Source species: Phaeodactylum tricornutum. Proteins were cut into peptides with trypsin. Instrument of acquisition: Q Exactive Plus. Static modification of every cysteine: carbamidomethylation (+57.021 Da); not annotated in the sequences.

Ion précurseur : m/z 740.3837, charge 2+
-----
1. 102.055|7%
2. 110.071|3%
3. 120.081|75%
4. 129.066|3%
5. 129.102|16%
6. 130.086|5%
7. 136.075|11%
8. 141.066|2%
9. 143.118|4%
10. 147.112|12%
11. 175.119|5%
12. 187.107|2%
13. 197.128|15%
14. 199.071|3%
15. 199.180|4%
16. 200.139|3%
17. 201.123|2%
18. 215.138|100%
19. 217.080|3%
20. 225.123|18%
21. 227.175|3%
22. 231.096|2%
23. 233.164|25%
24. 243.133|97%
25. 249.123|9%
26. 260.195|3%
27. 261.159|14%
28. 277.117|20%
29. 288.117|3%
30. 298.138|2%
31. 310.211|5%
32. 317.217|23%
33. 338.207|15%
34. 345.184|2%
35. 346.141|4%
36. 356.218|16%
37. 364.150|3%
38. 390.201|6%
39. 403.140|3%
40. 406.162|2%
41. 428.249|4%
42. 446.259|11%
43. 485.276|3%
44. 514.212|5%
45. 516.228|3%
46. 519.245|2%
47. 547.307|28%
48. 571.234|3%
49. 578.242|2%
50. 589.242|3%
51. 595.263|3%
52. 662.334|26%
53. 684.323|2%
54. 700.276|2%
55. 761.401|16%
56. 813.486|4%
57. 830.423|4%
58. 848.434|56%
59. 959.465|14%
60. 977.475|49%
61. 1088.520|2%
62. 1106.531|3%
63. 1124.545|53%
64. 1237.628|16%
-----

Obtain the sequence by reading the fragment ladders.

The neutral mass is 1478.753 Da for the 2+ precursor at m/z 740.3837.

In the y series, reading runs from the C-terminus and begins at water plus a proton (19.018):
y1 147.112: +128.094 = K
y2 260.195: +113.083 = L/I
y3 317.217: +57.022 = G
y4 446.259: +129.042 = E
y5 547.307: +101.048 = T
y6 662.334: +115.027 = D
y7 761.401: +99.067 = V
y8 848.434: +87.033 = S
y9 977.475: +129.041 = E
y10 1124.545: +147.070 = F
y11 1237.628: +113.083 = L/I
Last y ion to MH+: 242.13 = tentatively E + L/I, or K + N, order unknown

Reading from the N-terminal end, the b series starts at a proton (1.007):
b2 243.133: +242.126 = tentatively E + L/I, or K + N, order unknown
b3 356.218: +113.085 = L/I

Sequence with mass gaps: <gap 242.126>LFESVDTEGLK. Leu and Ile weigh the same, so both are written L.

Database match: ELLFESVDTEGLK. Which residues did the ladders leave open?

EL weighs 242.127, for the gap of 242.126.
Total: 1478.750 Da calculated, 1478.753 Da from the precursor.

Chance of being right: 99%
Assignments:
ion	m/z
a2	215.14
b2	243.13
imm. F	120.08
y8	848.43
y10	1124.55
y9	977.48
y5	547.31
y6	662.33
LF-CO internal	233.16
y3	317.22
FE internal	277.12
b2-H2O	225.12
y11	1237.63
y1-H2O	129.10
b3	356.22
y7	761.40
b3-H2O	338.21
y9-H2O	959.47
LF internal	261.16
y1	147.11
y4	446.26
FE-CO internal	249.12
a1	102.06
LFE internal	390.20
y1-NH3	130.09
FES-H2O internal	346.14
LL-CO internal	199.18
y8-H2O	830.42
y4-H2O	428.25
FES internal	364.15
ES internal	217.08
y10-H2O	1106.53
y2	260.20
TEG internal	288.12
b4-H2O	485.28
LL internal	227.18
ES-H2O internal	199.07
SV internal	187.11
TE internal	231.10